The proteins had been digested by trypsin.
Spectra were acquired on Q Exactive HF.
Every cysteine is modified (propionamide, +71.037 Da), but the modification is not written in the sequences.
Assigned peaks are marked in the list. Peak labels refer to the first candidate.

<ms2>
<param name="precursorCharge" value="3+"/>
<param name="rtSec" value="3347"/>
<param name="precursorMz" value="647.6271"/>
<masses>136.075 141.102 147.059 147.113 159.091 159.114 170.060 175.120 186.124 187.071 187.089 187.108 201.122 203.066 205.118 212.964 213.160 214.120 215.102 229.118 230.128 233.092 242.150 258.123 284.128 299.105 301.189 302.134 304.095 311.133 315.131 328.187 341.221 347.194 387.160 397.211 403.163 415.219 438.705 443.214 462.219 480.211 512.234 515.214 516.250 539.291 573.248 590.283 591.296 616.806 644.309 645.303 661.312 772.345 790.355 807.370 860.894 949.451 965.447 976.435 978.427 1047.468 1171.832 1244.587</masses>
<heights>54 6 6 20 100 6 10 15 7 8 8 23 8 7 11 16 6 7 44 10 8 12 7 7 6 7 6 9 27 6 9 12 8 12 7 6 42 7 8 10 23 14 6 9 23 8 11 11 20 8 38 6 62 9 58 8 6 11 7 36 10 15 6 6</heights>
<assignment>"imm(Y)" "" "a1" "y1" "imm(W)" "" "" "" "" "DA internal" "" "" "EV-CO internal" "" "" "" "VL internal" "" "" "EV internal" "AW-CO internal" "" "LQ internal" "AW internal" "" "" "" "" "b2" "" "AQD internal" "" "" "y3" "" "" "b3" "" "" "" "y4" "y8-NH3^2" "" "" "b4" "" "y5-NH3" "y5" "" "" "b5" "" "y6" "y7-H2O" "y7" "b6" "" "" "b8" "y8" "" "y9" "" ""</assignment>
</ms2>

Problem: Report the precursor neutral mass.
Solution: Take the m/z, subtract 1.00728, multiply what remains by 3, and you get 1939.859 Da.

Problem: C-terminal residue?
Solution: That is lysine (K).

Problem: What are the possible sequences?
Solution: CEVLQYSAWEAQDAEK [confident]